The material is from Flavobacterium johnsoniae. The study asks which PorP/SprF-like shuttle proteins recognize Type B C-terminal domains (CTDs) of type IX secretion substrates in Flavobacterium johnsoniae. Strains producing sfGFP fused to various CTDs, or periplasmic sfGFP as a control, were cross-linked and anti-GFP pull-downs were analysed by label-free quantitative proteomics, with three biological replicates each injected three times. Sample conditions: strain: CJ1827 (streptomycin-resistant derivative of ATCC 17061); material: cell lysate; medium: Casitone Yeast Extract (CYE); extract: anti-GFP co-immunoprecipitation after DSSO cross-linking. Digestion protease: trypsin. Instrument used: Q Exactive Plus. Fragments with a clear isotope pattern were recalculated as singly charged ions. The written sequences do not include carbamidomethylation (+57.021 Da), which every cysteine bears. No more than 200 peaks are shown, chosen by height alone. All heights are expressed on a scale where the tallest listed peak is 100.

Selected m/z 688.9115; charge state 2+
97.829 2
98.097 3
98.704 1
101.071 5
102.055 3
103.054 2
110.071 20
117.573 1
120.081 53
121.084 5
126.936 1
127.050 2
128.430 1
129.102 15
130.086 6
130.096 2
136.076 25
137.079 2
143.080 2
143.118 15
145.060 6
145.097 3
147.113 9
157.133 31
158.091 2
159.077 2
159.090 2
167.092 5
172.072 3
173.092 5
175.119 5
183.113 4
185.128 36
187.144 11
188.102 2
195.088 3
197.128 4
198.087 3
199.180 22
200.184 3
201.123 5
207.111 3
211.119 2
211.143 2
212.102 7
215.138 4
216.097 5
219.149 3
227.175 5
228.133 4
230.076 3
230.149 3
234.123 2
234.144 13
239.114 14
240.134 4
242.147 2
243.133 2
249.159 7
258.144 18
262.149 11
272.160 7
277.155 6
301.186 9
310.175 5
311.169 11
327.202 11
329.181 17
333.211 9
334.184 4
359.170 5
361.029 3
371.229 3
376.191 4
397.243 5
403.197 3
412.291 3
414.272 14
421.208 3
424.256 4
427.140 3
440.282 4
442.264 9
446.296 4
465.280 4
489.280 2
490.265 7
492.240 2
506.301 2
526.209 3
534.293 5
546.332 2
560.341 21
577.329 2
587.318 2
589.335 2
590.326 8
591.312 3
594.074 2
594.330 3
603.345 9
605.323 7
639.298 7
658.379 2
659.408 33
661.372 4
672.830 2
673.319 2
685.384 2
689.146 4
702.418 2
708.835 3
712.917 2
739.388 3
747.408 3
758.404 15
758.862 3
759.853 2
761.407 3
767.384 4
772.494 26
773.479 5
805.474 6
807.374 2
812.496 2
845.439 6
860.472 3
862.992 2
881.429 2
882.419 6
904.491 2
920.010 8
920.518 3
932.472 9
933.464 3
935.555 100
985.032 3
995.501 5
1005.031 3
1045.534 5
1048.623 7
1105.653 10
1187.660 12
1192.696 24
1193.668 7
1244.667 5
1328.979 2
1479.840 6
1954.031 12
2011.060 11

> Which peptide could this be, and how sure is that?
LASGIYIVNIVSK 0.99

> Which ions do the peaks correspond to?
935.555 → y8
185.128 → b2
659.408 → y6
157.133 → a2
772.494 → y7
136.076 → Y immonium
1192.696 → y11
560.341 → y5
258.144 → internal SGI
329.181 → b4
129.102 → y1-H2O
414.272 → a5
234.144 → y2
311.169 → b4-H2O
327.202 → internal IVN
1105.653 → y10
442.264 → b5
301.186 → a4
333.211 → y3
147.113 → y1
490.265 → internal YIVN
605.323 → b6
272.160 → b3
249.159 → internal IY-CO
130.086 → y1-NH3
277.155 → internal IY
145.060 → internal SG
216.097 → internal ASG
228.133 → internal NI
424.256 → b5-H2O
446.296 → y4
240.134 → internal SGI-H2O
421.208 → internal SGIY
198.087 → internal ASG-H2O
127.050 → internal SG-H2O
587.318 → b6-H2O
137.079 → Y immonium 13C
159.077 → internal AS

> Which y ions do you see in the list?
y1, y2, y3, y4, y5, y6, y7, y8, y10 and y11.